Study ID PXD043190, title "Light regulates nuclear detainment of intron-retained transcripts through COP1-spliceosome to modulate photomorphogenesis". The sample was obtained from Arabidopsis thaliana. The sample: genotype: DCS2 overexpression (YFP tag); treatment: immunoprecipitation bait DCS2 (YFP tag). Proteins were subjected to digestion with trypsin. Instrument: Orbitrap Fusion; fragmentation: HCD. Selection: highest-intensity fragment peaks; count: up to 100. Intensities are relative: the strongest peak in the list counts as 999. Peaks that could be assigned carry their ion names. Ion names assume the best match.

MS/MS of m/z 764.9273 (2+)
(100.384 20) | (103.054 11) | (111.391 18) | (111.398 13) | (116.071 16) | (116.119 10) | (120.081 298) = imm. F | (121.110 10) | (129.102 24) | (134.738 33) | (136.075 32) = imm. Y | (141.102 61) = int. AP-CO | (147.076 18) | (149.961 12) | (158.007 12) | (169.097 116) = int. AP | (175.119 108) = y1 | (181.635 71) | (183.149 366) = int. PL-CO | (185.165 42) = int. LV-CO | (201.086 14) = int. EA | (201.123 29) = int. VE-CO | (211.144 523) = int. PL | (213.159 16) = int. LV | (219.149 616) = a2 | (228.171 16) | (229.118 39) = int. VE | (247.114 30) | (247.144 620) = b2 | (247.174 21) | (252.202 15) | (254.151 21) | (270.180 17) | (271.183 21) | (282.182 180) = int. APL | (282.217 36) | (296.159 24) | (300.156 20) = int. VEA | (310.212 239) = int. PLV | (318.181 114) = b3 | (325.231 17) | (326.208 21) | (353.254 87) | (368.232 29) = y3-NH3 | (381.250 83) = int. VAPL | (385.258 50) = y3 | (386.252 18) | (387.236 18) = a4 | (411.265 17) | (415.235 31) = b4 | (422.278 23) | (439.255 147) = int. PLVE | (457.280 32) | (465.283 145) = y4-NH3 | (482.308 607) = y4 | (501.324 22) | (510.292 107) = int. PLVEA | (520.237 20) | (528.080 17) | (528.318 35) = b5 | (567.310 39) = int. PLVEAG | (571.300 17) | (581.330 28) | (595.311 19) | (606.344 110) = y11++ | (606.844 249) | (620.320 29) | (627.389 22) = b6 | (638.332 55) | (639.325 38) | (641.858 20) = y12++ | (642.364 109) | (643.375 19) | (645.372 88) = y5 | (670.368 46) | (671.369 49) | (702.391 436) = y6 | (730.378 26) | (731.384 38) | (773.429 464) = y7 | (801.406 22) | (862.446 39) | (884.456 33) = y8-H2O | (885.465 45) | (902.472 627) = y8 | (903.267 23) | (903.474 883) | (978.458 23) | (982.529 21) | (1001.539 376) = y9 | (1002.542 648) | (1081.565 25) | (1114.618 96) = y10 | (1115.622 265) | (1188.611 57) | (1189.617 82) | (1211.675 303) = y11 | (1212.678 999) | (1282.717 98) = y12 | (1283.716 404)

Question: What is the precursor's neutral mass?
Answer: 1527.840 Da. Working: subtract the proton mass 1.00728 from the m/z, then multiply by 2.

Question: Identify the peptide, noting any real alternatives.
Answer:
#1 FVAPLVEAGYPPLR	0.99

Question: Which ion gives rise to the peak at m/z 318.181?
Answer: Peak m/z 318.181 -> b3: the first 3 residues (FVA), charge 1+.

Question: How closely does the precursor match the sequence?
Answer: The error is -3.2 ppm, given a calculated m/z of 764.9298.